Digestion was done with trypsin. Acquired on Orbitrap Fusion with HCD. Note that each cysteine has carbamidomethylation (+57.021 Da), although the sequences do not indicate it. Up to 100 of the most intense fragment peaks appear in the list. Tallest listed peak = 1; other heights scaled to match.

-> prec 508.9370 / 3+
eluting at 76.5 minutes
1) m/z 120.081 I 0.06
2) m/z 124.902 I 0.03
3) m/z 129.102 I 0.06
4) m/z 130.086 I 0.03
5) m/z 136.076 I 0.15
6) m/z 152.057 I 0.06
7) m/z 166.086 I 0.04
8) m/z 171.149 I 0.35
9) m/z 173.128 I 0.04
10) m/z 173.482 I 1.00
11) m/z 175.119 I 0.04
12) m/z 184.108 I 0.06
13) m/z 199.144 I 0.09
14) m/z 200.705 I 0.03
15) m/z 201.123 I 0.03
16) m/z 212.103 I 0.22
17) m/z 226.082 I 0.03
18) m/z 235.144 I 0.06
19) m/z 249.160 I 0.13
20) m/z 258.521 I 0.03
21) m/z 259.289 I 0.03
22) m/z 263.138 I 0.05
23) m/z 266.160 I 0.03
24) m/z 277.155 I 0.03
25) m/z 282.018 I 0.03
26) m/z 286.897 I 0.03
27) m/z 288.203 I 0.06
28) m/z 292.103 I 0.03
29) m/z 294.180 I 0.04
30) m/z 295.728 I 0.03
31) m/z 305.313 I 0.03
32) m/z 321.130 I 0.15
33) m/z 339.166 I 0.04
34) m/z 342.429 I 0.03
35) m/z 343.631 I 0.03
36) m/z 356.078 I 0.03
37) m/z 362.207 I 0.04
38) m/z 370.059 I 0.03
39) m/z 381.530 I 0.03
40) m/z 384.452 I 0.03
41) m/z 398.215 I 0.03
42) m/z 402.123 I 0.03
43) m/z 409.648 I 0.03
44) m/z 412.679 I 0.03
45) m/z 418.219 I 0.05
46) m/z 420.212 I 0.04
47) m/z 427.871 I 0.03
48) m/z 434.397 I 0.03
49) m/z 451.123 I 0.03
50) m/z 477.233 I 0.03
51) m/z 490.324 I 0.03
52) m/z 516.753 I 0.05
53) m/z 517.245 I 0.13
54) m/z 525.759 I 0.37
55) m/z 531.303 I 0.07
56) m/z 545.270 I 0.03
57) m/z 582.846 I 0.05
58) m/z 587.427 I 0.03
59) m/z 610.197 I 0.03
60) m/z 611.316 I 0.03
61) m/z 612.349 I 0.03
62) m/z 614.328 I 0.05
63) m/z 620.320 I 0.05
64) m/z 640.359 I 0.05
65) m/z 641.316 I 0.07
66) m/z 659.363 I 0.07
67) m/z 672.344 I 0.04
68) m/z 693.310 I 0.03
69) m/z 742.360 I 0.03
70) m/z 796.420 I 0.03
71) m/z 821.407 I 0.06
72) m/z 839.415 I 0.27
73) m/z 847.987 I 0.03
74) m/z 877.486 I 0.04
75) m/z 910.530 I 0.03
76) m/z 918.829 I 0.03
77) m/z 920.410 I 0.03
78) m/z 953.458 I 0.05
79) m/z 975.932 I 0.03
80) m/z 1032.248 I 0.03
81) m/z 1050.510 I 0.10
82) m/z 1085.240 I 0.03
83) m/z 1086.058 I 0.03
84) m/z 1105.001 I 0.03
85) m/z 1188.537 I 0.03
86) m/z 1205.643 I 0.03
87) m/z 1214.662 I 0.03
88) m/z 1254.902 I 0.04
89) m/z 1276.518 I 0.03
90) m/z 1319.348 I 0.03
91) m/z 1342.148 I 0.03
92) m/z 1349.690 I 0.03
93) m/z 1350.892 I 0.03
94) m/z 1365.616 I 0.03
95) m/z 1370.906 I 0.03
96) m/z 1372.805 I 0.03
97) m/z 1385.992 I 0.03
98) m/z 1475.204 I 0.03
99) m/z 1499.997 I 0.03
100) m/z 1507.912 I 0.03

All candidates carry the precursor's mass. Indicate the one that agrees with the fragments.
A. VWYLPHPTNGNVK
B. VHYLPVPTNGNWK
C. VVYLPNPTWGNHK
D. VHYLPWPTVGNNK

C, that is, VVYLPNPTWGNHK. b and y ions that find a matching peak: 3 for A, 0 for B, 11 for C and 1 for D.

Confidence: 0.99
Interpreted peaks:
129.102,y(1)-H2O
130.086,y(1)-NH3
136.076,immonium Y
171.149,a(2)
199.144,b(2)
266.160,y(2)-H2O
362.207,b(3)
398.215,y(3)
420.212,y(7)(2+)
477.233,y(8)(2+)
516.753,y(9)-H2O(2+)
517.245,y(9)-NH3(2+)
525.759,y(9)(2+)
641.316,y(5)
693.310,internal-PTWGNH
742.360,y(6)
821.407,y(7)-H2O
839.415,y(7)
953.458,y(8)
1050.510,y(9)